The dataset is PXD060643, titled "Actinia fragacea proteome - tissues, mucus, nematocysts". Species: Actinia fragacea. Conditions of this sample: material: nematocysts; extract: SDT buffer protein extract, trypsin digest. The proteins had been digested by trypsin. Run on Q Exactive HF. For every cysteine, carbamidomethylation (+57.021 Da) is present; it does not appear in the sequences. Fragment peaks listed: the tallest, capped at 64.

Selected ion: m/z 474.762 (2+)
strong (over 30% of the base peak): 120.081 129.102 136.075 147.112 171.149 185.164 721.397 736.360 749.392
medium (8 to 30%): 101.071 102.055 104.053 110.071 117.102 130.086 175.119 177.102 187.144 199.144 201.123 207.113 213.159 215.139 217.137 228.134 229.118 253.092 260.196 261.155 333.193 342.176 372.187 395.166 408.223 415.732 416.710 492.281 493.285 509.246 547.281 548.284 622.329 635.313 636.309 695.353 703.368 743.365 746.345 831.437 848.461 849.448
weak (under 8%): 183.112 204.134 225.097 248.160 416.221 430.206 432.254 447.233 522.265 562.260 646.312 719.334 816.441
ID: VLTSTNWK [0.99]
Elemental formula: C43H69N11O13
Calculated monoisotopic mass: 947.5076 Da
Intensity explained: 35%
Bond coverage: 7 of 7
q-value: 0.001
Protein: Tyrosine-protein kinase (LOC116286656, A0A6P8H119)
Precursor neutral mass: 947.509 Da
Fragment annotation: a2 = 185.164, y6 = 736.360, y1-H2O = 129.102, y1 = 147.112, b2 = 213.159, y7 = 849.448, y4 = 548.284, y1-NH3 = 130.086, y2 = 333.193, y7-H2O = 831.437, y5 = 635.313, y7-NH3^2 = 416.710, y6-NH3 = 719.334, y3 = 447.233, y3-NH3 = 430.206, y7-H2O^2 = 416.221